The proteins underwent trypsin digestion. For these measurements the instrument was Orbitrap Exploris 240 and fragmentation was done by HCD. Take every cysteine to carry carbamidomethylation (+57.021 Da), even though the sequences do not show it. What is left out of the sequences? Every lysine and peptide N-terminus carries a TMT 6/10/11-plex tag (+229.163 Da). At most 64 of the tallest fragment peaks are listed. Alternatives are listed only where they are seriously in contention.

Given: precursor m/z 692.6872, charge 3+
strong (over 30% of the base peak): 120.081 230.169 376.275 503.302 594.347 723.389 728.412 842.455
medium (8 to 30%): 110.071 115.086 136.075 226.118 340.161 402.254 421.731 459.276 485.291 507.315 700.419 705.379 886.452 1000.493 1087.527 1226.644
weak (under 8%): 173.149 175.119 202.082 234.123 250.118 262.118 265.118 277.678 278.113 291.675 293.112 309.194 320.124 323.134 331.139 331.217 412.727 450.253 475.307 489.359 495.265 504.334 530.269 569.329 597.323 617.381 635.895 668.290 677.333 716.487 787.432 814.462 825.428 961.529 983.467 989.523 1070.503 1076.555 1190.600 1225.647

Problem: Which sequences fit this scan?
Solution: TATPQNFSNYESMK
Conf.: 0.99

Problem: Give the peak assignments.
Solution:
  503.30 b3
  594.35 y3
  120.08 imm(F)
  376.28 y1
  230.17 cleaved tag
  728.41 b5
  723.39 y4
  842.46 b6
  136.08 imm(Y)
  507.32 y2
  402.25 b2
  886.45 y5
  226.12 PQ internal
  340.16 PQN internal
  1087.53 y7
  485.29 b3-H2O
  705.38 y4-H2O
  700.42 a5
  1000.49 y6
  475.31 a3
  989.52 b7
  331.22 b1
  202.08 SN internal
  814.46 a6
  250.12 NY-CO internal
  1070.50 y7-NH3
  234.12 NF-CO internal
  1190.60 b9
  961.53 a7
  278.11 NY internal
  983.47 y6-NH3
  825.43 b6-NH3
  262.12 NF internal
  1076.56 b8
  293.11 YE internal
  265.12 YE-CO internal

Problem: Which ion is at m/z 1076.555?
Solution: That's b8 at m/z 1076.555, in other words the first 8 residues (TATPQNFS), charge 1+.

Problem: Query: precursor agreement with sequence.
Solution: Calculation gives m/z 692.6873, hence an error of -0.1 ppm.

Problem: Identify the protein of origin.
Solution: Acyl-coenzyme A synthetase ACSM3, mitochondrial (Acsm3, Q3UNX5), residues 28 to 41.

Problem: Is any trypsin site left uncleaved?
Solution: Missed sites: 0.